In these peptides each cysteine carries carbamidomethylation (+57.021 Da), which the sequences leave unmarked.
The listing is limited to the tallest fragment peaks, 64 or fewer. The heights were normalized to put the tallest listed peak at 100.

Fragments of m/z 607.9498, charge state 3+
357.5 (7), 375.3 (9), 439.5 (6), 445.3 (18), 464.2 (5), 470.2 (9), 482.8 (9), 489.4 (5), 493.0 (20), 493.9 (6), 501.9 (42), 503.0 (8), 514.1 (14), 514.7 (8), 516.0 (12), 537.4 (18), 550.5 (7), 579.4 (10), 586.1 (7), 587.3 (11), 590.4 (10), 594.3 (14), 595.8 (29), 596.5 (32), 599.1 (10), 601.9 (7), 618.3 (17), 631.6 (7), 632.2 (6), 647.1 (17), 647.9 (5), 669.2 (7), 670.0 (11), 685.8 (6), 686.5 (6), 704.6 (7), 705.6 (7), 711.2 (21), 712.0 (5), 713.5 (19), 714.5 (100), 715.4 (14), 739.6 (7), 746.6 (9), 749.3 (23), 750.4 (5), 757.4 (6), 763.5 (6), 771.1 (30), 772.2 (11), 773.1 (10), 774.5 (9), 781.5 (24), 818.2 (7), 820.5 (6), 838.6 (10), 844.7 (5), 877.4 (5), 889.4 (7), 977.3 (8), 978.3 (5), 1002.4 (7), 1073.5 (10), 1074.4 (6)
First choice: LFFGEYTSGAMDDLQK
P(correct): 0.99
Modified residues: none | Chemical formula: C82H120N18O27S | Calculated mass: 1820.8291 Da | Cleavages seen: 10 of 15 | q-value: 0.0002 | Neutral mass: 1820.828 Da | Residues the ladder does not order: L1-F2, F3-E5, D12-L14
Peak identities: 375.3 [y6++] | 439.5 [y8++] | 482.8 [y9++] | 493.0 [b9-H2O++] | 501.9 [b9++] | 537.4 [b10++] | 594.3 [b5] | 618.3 [y5] | 749.3 [y6] | 750.4 [y6 isotope] | 757.4 [b6] | 774.5 [b14++] | 781.5 [y14++] | 820.5 [y7] | 838.6 [b15++] | 877.4 [y8] | 1002.4 [b9] | 1073.5 [b10] | 1074.4 [b10 isotope]

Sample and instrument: This sample is of Magallana gigas origin. Recorded for this sample: material: gill mitochondria; extract: phosphoprotein-enriched mitochondrial proteins. The digest was prepared with trypsin. Expect fragment mass errors of up to 0.5 m/z.